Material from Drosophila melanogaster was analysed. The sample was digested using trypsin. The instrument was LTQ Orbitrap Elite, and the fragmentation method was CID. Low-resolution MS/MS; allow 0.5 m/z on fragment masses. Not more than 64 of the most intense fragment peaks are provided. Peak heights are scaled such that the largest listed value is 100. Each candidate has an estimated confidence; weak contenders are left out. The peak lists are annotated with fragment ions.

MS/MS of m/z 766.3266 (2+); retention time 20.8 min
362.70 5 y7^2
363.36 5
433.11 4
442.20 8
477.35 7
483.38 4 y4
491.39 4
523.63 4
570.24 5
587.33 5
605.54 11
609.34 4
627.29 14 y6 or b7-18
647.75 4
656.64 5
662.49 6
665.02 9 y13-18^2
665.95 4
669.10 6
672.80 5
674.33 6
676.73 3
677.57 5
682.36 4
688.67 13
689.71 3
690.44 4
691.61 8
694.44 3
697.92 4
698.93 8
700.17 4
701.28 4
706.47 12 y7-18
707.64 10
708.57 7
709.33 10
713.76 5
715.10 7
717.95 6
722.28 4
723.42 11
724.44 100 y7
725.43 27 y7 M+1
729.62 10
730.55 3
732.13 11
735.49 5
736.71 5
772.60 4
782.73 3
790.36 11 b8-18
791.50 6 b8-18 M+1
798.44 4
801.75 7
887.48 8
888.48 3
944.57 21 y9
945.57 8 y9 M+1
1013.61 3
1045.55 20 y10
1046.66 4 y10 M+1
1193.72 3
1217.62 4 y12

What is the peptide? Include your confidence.
GQEGDTGYPGSHGNR [0.99]

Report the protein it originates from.
Viking, isoform A (vkg, Q9VMV5), residues 540 to 554; number of other genes with the same peptide: 1.

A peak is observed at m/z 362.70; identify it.
m/z 362.70 is assigned as y7^2, that is, the last 7 residues (PGSHGNR), charge 2+.

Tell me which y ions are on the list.
y4, y7, y9, y10 and y12.